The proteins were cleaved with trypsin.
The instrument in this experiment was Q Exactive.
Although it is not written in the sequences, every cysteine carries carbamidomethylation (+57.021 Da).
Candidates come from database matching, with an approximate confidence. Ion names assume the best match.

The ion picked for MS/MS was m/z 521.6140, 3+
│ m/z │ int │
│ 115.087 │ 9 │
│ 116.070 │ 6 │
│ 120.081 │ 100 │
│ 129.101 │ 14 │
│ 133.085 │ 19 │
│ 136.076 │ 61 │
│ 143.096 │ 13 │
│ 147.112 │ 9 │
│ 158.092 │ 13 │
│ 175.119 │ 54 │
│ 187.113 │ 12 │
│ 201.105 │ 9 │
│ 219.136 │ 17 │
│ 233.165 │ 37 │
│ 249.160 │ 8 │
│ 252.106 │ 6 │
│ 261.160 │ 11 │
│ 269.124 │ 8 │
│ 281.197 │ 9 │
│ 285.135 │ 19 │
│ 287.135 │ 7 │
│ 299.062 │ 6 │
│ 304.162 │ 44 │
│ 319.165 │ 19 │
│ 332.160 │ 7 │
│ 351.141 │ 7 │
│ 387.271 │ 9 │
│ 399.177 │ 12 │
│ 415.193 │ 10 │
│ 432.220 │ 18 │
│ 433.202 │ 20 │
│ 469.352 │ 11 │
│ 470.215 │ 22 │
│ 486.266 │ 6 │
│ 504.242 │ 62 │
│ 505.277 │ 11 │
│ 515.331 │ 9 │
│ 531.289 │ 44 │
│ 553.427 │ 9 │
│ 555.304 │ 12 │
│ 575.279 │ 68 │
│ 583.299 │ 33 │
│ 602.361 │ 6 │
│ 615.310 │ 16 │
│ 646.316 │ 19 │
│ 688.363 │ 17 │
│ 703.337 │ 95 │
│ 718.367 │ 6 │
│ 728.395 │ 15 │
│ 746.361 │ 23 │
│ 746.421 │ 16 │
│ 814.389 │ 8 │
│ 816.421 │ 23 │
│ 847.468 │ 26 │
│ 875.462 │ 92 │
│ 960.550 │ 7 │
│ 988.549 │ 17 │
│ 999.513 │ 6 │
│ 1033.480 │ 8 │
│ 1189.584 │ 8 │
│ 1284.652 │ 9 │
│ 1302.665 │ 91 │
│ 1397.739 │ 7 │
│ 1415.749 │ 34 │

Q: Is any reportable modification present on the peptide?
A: No modifications to list.

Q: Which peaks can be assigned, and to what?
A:
mz,ion
120.081,F immonium
158.092,y1-17
175.119,y1
233.165,a2
261.160,b2
287.135,y2-17
304.162,y2
415.193,y3-18
433.202,y3
486.266,b8-17(2+)
504.242,y4
575.279,y5
688.363,y6
746.421,b6
847.468,a7
875.462,b7
960.550,a8
988.549,b8
1033.480,y9
1189.584,y10
1284.652,y11-18
1302.665,y11
1397.739,y12-18
1415.749,y12

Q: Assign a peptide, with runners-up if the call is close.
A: FLLRSEELAAEER (high)

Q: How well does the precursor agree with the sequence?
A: The calculated m/z equals 521.6106; accordingly, the error equals +6.5 ppm.

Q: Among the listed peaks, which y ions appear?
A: y1, y2, y3, y4, y5, y6, y9, y10, y11 and y12.

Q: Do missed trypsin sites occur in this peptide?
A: 1 left uncut: after R4.